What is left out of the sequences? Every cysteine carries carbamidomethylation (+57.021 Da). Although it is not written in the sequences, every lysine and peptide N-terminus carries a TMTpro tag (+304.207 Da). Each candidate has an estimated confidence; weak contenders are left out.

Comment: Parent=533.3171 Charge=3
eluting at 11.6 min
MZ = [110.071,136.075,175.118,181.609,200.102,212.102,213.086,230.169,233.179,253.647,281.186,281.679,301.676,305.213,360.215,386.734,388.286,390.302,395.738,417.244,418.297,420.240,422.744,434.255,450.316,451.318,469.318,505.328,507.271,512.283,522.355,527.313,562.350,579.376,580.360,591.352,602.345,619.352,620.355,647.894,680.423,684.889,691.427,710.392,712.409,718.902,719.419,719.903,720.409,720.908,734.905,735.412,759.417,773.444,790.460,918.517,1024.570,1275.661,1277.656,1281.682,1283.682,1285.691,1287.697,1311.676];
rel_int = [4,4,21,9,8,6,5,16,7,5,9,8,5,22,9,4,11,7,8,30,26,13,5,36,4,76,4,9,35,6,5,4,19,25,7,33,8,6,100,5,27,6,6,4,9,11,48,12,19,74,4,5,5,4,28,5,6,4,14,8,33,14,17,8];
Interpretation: DSIVAQTQK
Probability correct: 0.99
Other candidates: none close
Modifications: only the fixed ones
Theoretical neutral mass: 1596.9332 Da
Mass error: -2.3 ppm
Share of listed intensity explained: 44%
Backbone bonds with an ion: 8 of 8
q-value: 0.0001
Source protein: Protein PRR14L (PRR14L, Q5THK1)
Organism: Homo sapiens
Interpreted peaks: 200.102 int. AQ, 281.679 y2-NH3 2+, 305.213 intact tag, 395.738 y4-H2O 2+, 420.240 b1, 451.318 y1, 507.271 b2, 527.313 precursor-H2O 3+, 562.350 y2-NH3, 579.376 y2, 602.345 b3-H2O, 620.355 b3, 680.423 y3, 691.427 a4, 719.419 b4, 790.460 b5, 918.517 b6

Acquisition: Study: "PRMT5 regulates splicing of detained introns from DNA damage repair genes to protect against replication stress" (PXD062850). The specimen is from Homo sapiens. The sample: material: Merkel cell carcinoma cells. Protease: trypsin. Fragmentation by HCD; spectra measured on Orbitrap Eclipse.